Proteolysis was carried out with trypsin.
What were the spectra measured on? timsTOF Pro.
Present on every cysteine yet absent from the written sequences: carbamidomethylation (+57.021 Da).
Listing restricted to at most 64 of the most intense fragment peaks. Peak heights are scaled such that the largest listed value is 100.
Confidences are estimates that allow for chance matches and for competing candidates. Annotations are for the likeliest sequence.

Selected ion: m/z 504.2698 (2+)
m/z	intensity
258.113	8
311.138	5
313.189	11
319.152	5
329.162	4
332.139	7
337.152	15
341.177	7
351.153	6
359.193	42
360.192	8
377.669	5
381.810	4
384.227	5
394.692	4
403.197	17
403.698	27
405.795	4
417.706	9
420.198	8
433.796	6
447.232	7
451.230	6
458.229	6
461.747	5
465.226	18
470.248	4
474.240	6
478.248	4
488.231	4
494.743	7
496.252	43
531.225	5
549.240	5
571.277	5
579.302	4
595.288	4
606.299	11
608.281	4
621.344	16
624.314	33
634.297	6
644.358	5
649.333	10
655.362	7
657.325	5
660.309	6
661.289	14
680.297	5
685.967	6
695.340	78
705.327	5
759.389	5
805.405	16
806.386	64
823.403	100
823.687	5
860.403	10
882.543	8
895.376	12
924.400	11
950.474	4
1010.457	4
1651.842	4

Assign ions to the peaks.
b3: 313.189
y3-H2O: 341.177
y3: 359.193
b4: 384.227
y7-H2O++: 403.197
y7-NH3++: 403.698
y4-H2O: 478.248
y4: 496.252
y5-H2O: 606.299
a6: 621.344
y5: 624.314
b6: 649.333
y6: 695.340
y7-H2O: 805.405
y7-NH3: 806.386
y7: 823.403

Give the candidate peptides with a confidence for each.
ALQAQHPDK
Assignment confidence: 99%